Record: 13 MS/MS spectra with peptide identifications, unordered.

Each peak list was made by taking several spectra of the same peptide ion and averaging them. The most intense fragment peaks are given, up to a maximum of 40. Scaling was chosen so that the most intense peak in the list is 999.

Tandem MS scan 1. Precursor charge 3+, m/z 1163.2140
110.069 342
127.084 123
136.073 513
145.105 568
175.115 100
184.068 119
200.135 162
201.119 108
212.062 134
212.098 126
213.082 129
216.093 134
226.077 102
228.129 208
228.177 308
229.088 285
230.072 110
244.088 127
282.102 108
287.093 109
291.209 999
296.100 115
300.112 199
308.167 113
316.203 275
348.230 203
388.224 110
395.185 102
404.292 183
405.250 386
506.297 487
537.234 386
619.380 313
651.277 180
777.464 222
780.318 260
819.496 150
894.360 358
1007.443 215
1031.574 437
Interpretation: (itraq4)-YNDNENINNDNNNTC(cam)YINIPDSILTNK(itraq4) [good]
Monoisotopic mass: 3486.6201 Da
Intensity explained: 74%
Labelled peaks:
110.069 342 none
127.084 123 none
136.073 513 imm Y
145.105 568 whole tag
175.115 100 none
184.068 119 none
200.135 162 internal-NI-CO
201.119 108 internal-SI
212.062 134 none
212.098 126 none
213.082 129 internal-PD
216.093 134 internal-NT
226.077 102 internal-NE-H2O
228.129 208 internal-NI
228.177 308 none
229.088 285 internal-NN
230.072 110 internal-ND
244.088 127 internal-NE
282.102 108 internal-PDS-H2O
287.093 109 none
291.209 999 y1
296.100 115 none
300.112 199 internal-PDS
308.167 113 b1
316.203 275 none
348.230 203 none
388.224 110 y2-NH3
395.185 102 none
404.292 183 none
405.250 386 y2
506.297 487 y3
537.234 386 b3
619.380 313 y4
651.277 180 b4
777.464 222 none
780.318 260 b5
819.496 150 y6
894.360 358 b6
1007.443 215 b7
1031.574 437 y8

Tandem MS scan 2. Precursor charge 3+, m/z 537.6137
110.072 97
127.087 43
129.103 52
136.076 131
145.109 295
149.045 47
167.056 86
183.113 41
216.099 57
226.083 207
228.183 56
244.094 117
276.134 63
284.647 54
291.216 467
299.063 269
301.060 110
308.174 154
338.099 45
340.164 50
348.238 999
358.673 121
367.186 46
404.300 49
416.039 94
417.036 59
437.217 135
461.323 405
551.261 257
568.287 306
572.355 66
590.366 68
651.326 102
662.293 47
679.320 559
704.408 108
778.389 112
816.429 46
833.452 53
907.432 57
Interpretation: (itraq4)-YENQVENELGK(itraq4) [firm]
Monoisotopic mass: 1609.8191 Da
Intensity explained: 72%
Labelled peaks:
110.072 97 none
127.087 43 none
129.103 52 none
136.076 131 imm Y
145.109 295 whole tag
149.045 47 none
167.056 86 none
183.113 41 none
216.099 57 internal-EN-CO
226.083 207 internal-EN-H2O
228.183 56 none
244.094 117 internal-EN
276.134 63 none
284.647 54 none
291.216 467 y1
299.063 269 none
301.060 110 none
308.174 154 b1
338.099 45 none
340.164 50 none
348.238 999 y2
358.673 121 none
367.186 46 none
404.300 49 none
416.039 94 none
417.036 59 none
437.217 135 b2
461.323 405 y3
551.261 257 b3
568.287 306 none
572.355 66 y4-H2O
590.366 68 y4
651.326 102 a4
662.293 47 b4-NH3
679.320 559 b4
704.408 108 y5
778.389 112 b5
816.429 46 y6-NH3
833.452 53 y6
907.432 57 b6

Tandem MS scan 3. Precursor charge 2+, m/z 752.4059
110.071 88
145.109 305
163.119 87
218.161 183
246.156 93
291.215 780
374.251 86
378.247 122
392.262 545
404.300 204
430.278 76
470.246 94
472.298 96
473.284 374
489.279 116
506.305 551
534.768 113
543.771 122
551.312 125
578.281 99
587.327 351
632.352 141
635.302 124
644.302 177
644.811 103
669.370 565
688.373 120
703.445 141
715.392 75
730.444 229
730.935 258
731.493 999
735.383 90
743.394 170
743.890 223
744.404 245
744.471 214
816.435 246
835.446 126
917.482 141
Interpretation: (itraq4)-TLNNTFYNTK(itraq4) [firm]
Monoisotopic mass: 1502.7973 Da
Intensity explained: 58%
Labelled peaks:
110.071 88 none
145.109 305 whole tag
163.119 87 none
218.161 183 a1
246.156 93 b1
291.215 780 y1
374.251 86 y2-H2O
378.247 122 none
392.262 545 y2
404.300 204 none
430.278 76 none
470.246 94 none
472.298 96 none
473.284 374 b3
489.279 116 y3-NH3
506.305 551 y3
534.768 113 none
543.771 122 none
551.312 125 none
578.281 99 none
587.327 351 b4
632.352 141 none
635.302 124 none
644.302 177 none
644.811 103 none
669.370 565 y4
688.373 120 b5
703.445 141 none
715.392 75 none
730.444 229 none
730.935 258 none
731.493 999 none
735.383 90 none
743.394 170 precursor-H2O++
743.890 223 precursor-NH3++
744.404 245 precursor-NH3++ 13C
744.471 214 none
816.435 246 y5
835.446 126 b6
917.482 141 y6

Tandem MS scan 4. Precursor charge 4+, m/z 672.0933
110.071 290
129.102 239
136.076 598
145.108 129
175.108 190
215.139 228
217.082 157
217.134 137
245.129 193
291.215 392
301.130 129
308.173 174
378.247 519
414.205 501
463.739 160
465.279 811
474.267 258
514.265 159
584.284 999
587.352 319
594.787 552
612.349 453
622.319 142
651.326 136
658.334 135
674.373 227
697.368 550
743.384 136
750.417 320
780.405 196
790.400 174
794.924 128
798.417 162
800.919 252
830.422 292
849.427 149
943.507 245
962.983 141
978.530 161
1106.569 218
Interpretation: (itraq4)-YFEITSEAPFLHYLSMFSSK(itraq4) [firm]
Monoisotopic mass: 2684.3440 Da
Intensity explained: 71%
Labelled peaks:
110.071 290 imm H
129.102 239 none
136.076 598 imm Y
145.108 129 whole tag
175.108 190 none
215.139 228 internal-IT
217.082 157 internal-SE
217.134 137 internal-PF-CO
245.129 193 internal-PF
291.215 392 y1
301.130 129 internal-HY
308.173 174 b1
378.247 519 y2
414.205 501 none
463.739 160 y7-NH3++
465.279 811 y3
474.267 258 none
514.265 159 none
584.284 999 b3
587.352 319 none
594.787 552 none
612.349 453 y4
622.319 142 y9++
651.326 136 none
658.334 135 internal-PFLHY
674.373 227 none
697.368 550 b4
743.384 136 y5
750.417 320 none
780.405 196 b5-H2O
790.400 174 b12++
794.924 128 none
798.417 162 b5
800.919 252 y12++
830.422 292 y6
849.427 149 none
943.507 245 y7
962.983 141 b15-H2O++
978.530 161 none
1106.569 218 y8

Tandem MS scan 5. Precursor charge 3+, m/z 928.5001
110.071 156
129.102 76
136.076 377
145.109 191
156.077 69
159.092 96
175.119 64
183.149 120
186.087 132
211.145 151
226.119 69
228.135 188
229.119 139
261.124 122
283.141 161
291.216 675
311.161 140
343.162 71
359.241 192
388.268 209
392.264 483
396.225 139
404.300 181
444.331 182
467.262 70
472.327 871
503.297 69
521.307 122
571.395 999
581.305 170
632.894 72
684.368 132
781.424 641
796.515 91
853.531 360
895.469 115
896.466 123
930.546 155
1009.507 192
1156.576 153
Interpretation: (itraq4)-TLLVPGAGIANIDTFFNNPYETK(itraq4) [firm]
Monoisotopic mass: 2782.4785 Da
Intensity explained: 81%
Labelled peaks:
110.071 156 none
129.102 76 none
136.076 377 imm Y
145.109 191 whole tag
156.077 69 none
159.092 96 none
175.119 64 none
183.149 120 none
186.087 132 internal-AN
211.145 151 none
226.119 69 internal-PGA
228.135 188 internal-NI
229.119 139 internal-ID
261.124 122 internal-PY
283.141 161 internal-PGAG
291.216 675 y1
311.161 140 none
343.162 71 internal-NID
359.241 192 b2
388.268 209 none
392.264 483 y2
396.225 139 internal-PGAGI
404.300 181 none
444.331 182 a3
467.262 70 internal-PGAGIA
472.327 871 b3
503.297 69 y3-H2O
521.307 122 y3
571.395 999 b4
581.305 170 none
632.894 72 none
684.368 132 y4
781.424 641 y5
796.515 91 b7
853.531 360 b8
895.469 115 y6
896.466 123 y6 13C
930.546 155 none
1009.507 192 y7
1156.576 153 y8

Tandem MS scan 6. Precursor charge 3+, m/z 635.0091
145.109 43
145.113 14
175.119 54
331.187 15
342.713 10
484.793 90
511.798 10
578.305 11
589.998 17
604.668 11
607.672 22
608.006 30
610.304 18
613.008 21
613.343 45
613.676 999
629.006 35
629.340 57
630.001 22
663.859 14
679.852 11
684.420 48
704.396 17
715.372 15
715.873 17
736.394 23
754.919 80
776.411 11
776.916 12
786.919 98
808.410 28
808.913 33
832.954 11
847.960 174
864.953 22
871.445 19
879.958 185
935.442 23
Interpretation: (itraq4)-WTLM(ox)NEQRPIWLR [firm]
Monoisotopic mass: 1902.0056 Da
Intensity explained: 74%
Labelled peaks:
145.109 43 whole tag
145.113 14 none
175.119 54 y1
331.187 15 b1
342.713 10 y5++
484.793 90 y7++
511.798 10 none
578.305 11 none
589.998 17 none
604.668 11 none
607.672 22 none
608.006 30 none
610.304 18 b8++
613.008 21 none
613.343 45 none
613.676 999 precursor-CH4SO+++
629.006 35 precursor-H2O+++
629.340 57 precursor-H2O+++ 13C
630.001 22 none
663.859 14 none
679.852 11 y10++
684.420 48 y5
704.396 17 y11-CH4SO++
715.372 15 b10++
715.873 17 b10++ 13C
736.394 23 y11++
754.919 80 y12-CH4SO++
776.411 11 none
776.916 12 none
786.919 98 y12++
808.410 28 b11++
808.913 33 b11++ 13C
832.954 11 none
847.960 174 none
864.953 22 b12++
871.445 19 b6-CH4SO
879.958 185 none
935.442 23 b6

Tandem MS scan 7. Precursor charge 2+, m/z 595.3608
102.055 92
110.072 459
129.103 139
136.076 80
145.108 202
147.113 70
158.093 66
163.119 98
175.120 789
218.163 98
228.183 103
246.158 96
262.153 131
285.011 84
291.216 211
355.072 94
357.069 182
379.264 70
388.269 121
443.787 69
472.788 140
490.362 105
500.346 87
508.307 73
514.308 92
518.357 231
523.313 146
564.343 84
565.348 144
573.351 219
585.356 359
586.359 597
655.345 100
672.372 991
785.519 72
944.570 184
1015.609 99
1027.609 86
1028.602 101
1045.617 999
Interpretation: (itraq4)-TK(itraq4)PGLTER [firm]
Monoisotopic mass: 1188.7070 Da
Intensity explained: 50%
Labelled peaks:
102.055 92 imm E
110.072 459 none
129.103 139 none
136.076 80 none
145.108 202 whole tag
147.113 70 none
158.093 66 y1-NH3
163.119 98 none
175.120 789 y1
218.163 98 a1
228.183 103 none
246.158 96 b1
262.153 131 none
285.011 84 none
291.216 211 none
355.072 94 none
357.069 182 none
379.264 70 none
388.269 121 none
443.787 69 b6++
472.788 140 y7++
490.362 105 a2
500.346 87 b2-H2O
508.307 73 b7++
514.308 92 none
518.357 231 b2
523.313 146 none
564.343 84 none
565.348 144 none
573.351 219 none
585.356 359 none
586.359 597 precursor-H2O++
655.345 100 y6-NH3
672.372 991 y6
785.519 72 b5
944.570 184 y7
1015.609 99 b7
1027.609 86 none
1028.602 101 none
1045.617 999 none

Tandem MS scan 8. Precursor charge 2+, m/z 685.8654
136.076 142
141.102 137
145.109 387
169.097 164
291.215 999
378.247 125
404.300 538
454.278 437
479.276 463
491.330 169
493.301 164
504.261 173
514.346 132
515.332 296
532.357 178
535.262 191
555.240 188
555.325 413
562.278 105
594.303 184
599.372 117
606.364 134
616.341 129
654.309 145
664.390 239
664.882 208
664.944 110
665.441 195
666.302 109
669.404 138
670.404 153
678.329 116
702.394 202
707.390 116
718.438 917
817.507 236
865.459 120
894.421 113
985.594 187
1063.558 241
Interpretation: (itraq4)-YPTYFTYK(itraq4) [firm]
Monoisotopic mass: 1369.7162 Da
Intensity explained: 31%
Labelled peaks:
136.076 142 imm Y
141.102 137 none
145.109 387 whole tag
169.097 164 none
291.215 999 y1
378.247 125 none
404.300 538 none
454.278 437 y2
479.276 463 none
491.330 169 none
493.301 164 none
504.261 173 none
514.346 132 none
515.332 296 none
532.357 178 none
535.262 191 none
555.240 188 none
555.325 413 y3
562.278 105 none
594.303 184 none
599.372 117 none
606.364 134 none
616.341 129 none
654.309 145 none
664.390 239 none
664.882 208 none
664.944 110 none
665.441 195 none
666.302 109 none
669.404 138 none
670.404 153 none
678.329 116 none
702.394 202 y4
707.390 116 none
718.438 917 none
817.507 236 none
865.459 120 y5
894.421 113 none
985.594 187 none
1063.558 241 y7

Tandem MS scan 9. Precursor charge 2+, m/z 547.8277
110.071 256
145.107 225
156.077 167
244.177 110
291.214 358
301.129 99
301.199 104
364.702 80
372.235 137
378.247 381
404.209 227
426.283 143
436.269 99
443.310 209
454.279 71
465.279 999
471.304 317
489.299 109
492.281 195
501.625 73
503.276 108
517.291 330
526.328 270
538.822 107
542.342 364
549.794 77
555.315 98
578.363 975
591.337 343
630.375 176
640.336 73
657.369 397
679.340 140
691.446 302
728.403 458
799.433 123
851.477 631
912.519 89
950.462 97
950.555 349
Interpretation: (itraq4)-VC(cam)IISSK(itraq4) [firm]
Monoisotopic mass: 1093.6409 Da
Intensity explained: 50%
Labelled peaks:
110.071 256 none
145.107 225 whole tag
156.077 167 none
244.177 110 b1
291.214 358 y1
301.129 99 none
301.199 104 none
364.702 80 none
372.235 137 none
378.247 381 y2
404.209 227 b2
426.283 143 none
436.269 99 none
443.310 209 none
454.279 71 none
465.279 999 y3
471.304 317 none
489.299 109 a3
492.281 195 none
501.625 73 none
503.276 108 none
517.291 330 b3
526.328 270 none
538.822 107 precursor-H2O++
542.342 364 none
549.794 77 none
555.315 98 none
578.363 975 y4
591.337 343 none
630.375 176 b4
640.336 73 none
657.369 397 none
679.340 140 none
691.446 302 y5
728.403 458 none
799.433 123 none
851.477 631 y6
912.519 89 none
950.462 97 none
950.555 349 none

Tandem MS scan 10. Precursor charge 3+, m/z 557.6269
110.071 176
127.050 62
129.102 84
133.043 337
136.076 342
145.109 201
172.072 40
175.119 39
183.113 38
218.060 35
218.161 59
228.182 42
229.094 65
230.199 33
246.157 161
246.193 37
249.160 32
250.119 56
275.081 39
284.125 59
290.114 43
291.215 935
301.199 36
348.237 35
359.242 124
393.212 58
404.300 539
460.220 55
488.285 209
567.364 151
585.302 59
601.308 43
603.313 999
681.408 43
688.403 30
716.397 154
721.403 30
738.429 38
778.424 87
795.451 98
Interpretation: (itraq4)-TIEDLC(cam)GGNYLK(itraq4) [firm]
Monoisotopic mass: 1669.8589 Da
Intensity explained: 84%
Labelled peaks:
110.071 176 none
127.050 62 none
129.102 84 none
133.043 337 imm C(cam)
136.076 342 imm Y
145.109 201 whole tag
172.072 40 internal-GN
175.119 39 none
183.113 38 none
218.060 35 internal-C(cam)G
218.161 59 a1
228.182 42 none
229.094 65 internal-GGN
230.199 33 none
246.157 161 b1
246.193 37 none
249.160 32 none
250.119 56 none
275.081 39 internal-C(cam)GG
284.125 59 none
290.114 43 none
291.215 935 y1
301.199 36 none
348.237 35 none
359.242 124 b2
393.212 58 none
404.300 539 y2
460.220 55 none
488.285 209 b3
567.364 151 y3
585.302 59 b4-H2O
601.308 43 none
603.313 999 b4
681.408 43 y4
688.403 30 a5
716.397 154 b5
721.403 30 y5-NH3
738.429 38 y5
778.424 87 y6-NH3
795.451 98 y6

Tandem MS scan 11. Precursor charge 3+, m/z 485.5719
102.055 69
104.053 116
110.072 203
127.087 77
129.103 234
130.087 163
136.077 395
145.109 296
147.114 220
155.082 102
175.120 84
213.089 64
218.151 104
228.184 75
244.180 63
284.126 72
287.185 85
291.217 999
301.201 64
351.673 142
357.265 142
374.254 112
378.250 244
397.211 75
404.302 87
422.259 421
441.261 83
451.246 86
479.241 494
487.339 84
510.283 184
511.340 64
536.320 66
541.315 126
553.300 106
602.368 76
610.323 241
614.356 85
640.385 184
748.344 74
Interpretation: (itraq4)-YGNPDGPGMMK(itraq4) [firm]
Monoisotopic mass: 1453.6937 Da
Intensity explained: 52%
Labelled peaks:
102.055 69 none
104.053 116 imm M
110.072 203 none
127.087 77 internal-GP-CO
129.103 234 none
130.087 163 none
136.077 395 imm Y
145.109 296 whole tag
147.114 220 none
155.082 102 internal-GP
175.120 84 none
213.089 64 internal-PD
218.151 104 none
228.184 75 none
244.180 63 none
284.126 72 none
287.185 85 none
291.217 999 y1
301.201 64 none
351.673 142 none
357.265 142 none
374.254 112 none
378.250 244 none
397.211 75 none
404.302 87 none
422.259 421 y2
441.261 83 none
451.246 86 a3
479.241 494 b3
487.339 84 none
510.283 184 none
511.340 64 none
536.320 66 none
541.315 126 none
553.300 106 y3
602.368 76 none
610.323 241 y4
614.356 85 none
640.385 184 none
748.344 74 b6

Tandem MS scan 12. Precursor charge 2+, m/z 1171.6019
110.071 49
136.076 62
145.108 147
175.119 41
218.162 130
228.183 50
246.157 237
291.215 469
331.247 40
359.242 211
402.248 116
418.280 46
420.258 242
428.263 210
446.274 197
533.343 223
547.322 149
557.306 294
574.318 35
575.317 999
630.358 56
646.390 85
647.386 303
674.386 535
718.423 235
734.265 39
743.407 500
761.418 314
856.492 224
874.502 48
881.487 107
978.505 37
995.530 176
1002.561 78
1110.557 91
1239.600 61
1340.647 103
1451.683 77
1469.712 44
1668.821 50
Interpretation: (itraq4)-TLSEVSIQTEDNYANLEK(itraq4) [firm]
Monoisotopic mass: 2341.1893 Da
Intensity explained: 96%
Labelled peaks:
110.071 49 none
136.076 62 imm Y
145.108 147 whole tag
175.119 41 none
218.162 130 a1
228.183 50 none
246.157 237 b1
291.215 469 y1
331.247 40 a2
359.242 211 b2
402.248 116 y2-H2O
418.280 46 a3
420.258 242 y2
428.263 210 b3-H2O
446.274 197 b3
533.343 223 y3
547.322 149 a4
557.306 294 b4-H2O
574.318 35 none
575.317 999 b4
630.358 56 y4-NH3
646.390 85 a5
647.386 303 y4
674.386 535 b5
718.423 235 y5
734.265 39 none
743.407 500 b6-H2O
761.418 314 b6
856.492 224 b7-H2O
874.502 48 b7
881.487 107 y6
978.505 37 y7-NH3
995.530 176 y7
1002.561 78 b8
1110.557 91 y8
1239.600 61 y9
1340.647 103 y10
1451.683 77 y11-NH3
1469.712 44 none
1668.821 50 y13

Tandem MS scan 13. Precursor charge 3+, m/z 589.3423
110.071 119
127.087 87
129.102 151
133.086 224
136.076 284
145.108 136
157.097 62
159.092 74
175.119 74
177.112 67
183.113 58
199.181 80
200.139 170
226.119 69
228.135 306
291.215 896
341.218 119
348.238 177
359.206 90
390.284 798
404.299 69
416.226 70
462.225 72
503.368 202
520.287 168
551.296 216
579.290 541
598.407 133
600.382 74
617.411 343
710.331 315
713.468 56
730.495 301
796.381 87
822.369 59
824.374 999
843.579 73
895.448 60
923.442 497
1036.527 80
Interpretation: (itraq4)-VDGYMNVILNIVK(itraq4) [firm]
Monoisotopic mass: 1765.0052 Da
Intensity explained: 79%
Labelled peaks:
110.071 119 none
127.087 87 none
129.102 151 none
133.086 224 none
136.076 284 imm Y
145.108 136 whole tag
157.097 62 none
159.092 74 none
175.119 74 none
177.112 67 none
183.113 58 none
199.181 80 none
200.139 170 internal-LN-CO
226.119 69 none
228.135 306 internal-LN
291.215 896 y1
341.218 119 internal-ILN
348.238 177 none
359.206 90 b2
390.284 798 y2
404.299 69 none
416.226 70 b3
462.225 72 none
503.368 202 y3
520.287 168 none
551.296 216 a4
579.290 541 b4
598.407 133 none
600.382 74 y4-NH3
617.411 343 y4
710.331 315 b5
713.468 56 y5-NH3
730.495 301 y5
796.381 87 a6
822.369 59 none
824.374 999 b6
843.579 73 y6
895.448 60 a7
923.442 497 b7
1036.527 80 b8

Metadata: The specimen is from Plasmodium falciparum. The fragments were produced by HCD.